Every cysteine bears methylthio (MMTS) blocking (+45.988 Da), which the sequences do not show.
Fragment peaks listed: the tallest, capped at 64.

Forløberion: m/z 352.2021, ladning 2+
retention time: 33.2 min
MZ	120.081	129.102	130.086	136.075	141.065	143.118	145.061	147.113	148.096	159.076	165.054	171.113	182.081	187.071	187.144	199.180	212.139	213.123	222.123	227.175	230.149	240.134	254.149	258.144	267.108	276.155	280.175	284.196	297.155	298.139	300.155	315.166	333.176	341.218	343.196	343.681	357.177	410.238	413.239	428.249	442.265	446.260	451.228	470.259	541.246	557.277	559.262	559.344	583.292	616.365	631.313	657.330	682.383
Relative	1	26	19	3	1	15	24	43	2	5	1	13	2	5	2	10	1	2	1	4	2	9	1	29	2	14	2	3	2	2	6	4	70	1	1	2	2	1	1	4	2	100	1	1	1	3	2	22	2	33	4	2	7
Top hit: SGILGEK
Match confidence: confident, 99%
Chemical formula: C30H54N8O11
Monoisotopic mass: 702.3912 Da
Precursor mass error: -2.2 ppm
Share of listed intensity explained: 90%
Cleavages seen: 6 of 6
Measured neutral mass: 702.390 Da
Identified fragments: y1-H2O 129.10, y1-NH3 130.09, int. GI-CO 143.12, b2 145.06, y1 147.11, int. GE-CO 159.08, int. GI 171.11, int. GE 187.07, int. IL-CO 199.18, int. IL 227.18, a3 230.15, b3-H2O 240.13, b3 258.14, y2 276.16, y5++ 280.18, int. GIL 284.20, int. LGE 300.16, y3-H2O 315.17, y3 333.18, int. GILG 341.22, precursor-H2O++ 343.20, b5-H2O 410.24, int. ILGE 413.24, b5 428.25, y4 446.26, y5 559.34, y6 616.37

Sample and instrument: This one is from Marchantia polymorpha. Digestion of the proteins employed trypsin. Note that the data were acquired on Orbitrap Exploris 480 with HCD fragmentation.